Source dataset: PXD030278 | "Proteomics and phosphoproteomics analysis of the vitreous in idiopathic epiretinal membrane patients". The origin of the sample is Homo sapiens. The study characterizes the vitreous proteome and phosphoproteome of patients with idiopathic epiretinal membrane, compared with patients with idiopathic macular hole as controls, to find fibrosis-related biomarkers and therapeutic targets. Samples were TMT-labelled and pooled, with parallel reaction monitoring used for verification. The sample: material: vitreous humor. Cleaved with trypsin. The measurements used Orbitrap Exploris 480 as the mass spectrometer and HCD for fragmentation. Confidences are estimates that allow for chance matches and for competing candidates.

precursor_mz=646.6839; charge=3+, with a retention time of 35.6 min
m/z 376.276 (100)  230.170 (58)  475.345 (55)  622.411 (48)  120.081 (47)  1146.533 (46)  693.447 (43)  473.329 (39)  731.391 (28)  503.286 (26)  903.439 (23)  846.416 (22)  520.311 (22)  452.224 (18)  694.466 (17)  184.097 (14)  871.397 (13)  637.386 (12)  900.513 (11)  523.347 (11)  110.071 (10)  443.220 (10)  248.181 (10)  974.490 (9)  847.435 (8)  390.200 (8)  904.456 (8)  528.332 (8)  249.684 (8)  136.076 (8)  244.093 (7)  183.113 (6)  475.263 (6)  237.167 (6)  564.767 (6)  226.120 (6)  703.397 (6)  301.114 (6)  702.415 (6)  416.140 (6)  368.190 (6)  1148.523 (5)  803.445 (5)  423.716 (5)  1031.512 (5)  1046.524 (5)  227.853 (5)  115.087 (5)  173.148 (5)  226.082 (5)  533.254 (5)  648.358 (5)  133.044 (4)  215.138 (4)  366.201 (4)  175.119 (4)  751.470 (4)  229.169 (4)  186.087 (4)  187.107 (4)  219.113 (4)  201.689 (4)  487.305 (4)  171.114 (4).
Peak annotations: y1 +K[TMT6plex] 376.276; y2 +V 475.345; y3 +F 622.411; y4 +A 693.447; b1 +[TMT6plex]-C[Carbamidomethyl] 390.200; b2 +L 503.286; b3 +K[Succinyl] 731.391; b3²⁺ 366.201; b4 +D 846.416; b4²⁺ 423.716; b5 +G 903.439; b5²⁺ 452.224; b6 +A 974.490; b7 +G 1031.512; b8 +D 1146.533; b5-H2O²⁺ 443.220; b8-H2O²⁺ 564.767; a3 703.397; VA internal 171.114; GAG internal 186.087; AF internal 219.113; DGA internal 244.093; DGAG internal 301.114; imm. F 120.081; imm. C(cam) 133.044; whole tag 230.170
Hits:
1) [TMT6plex]-C[Carbamidomethyl]LK[Succinyl]DGAGDVAFVK[TMT6plex]: 0.90
Elemental formula: C80[13C]8H142N18[15N]2O26S | Monoisotopic mass: 1937.0334 Da | Precursor error: -1.8 ppm | Intensity explained: 66% | Bonds covered: 12 of 12 | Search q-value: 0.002 | Protein: Serotransferrin (TF, P02787) | Position in protein: 213-225 | Organism: Homo sapiens | Precursor neutral mass: 1937.030 Da | Order not fixed by the main ion series: none